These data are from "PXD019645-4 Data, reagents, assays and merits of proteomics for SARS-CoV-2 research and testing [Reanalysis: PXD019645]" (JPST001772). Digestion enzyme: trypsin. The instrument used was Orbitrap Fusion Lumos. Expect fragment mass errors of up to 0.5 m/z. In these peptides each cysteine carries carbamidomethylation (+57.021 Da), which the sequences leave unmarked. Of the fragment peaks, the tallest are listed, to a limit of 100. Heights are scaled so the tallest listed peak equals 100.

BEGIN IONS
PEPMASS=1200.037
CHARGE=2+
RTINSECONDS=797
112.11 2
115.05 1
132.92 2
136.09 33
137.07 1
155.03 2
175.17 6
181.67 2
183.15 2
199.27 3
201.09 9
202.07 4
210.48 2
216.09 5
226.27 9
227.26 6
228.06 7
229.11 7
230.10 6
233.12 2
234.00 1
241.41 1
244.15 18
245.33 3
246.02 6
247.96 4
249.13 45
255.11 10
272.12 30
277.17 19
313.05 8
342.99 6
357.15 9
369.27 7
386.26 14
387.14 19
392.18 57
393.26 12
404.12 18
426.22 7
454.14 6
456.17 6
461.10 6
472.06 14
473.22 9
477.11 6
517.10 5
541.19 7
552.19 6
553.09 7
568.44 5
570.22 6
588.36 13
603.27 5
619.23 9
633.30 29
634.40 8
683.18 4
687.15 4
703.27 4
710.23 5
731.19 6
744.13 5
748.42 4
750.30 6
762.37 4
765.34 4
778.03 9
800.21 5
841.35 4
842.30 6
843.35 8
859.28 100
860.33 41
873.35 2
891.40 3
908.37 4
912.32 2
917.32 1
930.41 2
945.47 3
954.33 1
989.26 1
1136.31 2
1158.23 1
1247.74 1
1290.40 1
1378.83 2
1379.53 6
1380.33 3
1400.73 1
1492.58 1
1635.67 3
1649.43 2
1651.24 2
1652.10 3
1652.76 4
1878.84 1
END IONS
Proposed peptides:
1. YLDINECILENYPECSNPR (high, 99%)
PTMs: only the fixed ones
Formula: C102H155N27O36S2
Explained intensity: 53%
Backbone bonds with an ion: 12 of 18
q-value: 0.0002
Residues whose order the peaks leave open: Y1-L2, I4-N5, I8-Y12
Peak annotations:
  175.17 y1
  249.13 a2
  255.11 y2-NH3
  272.12 y2
  277.17 b2
  369.27 y3-NH3
  386.26 y3
  392.18 b3
  393.26 b3 iso1
  456.17 y4-NH3
  473.22 y4
  619.23 b5
  633.30 y5
  634.40 y5 iso1
  731.19 b6-NH3
  748.42 b6
  762.37 y6
  841.35 y7-H2O
  842.30 y7-NH3
  859.28 y7
  860.33 y7 iso1
  891.40 b7-NH3
  908.37 b7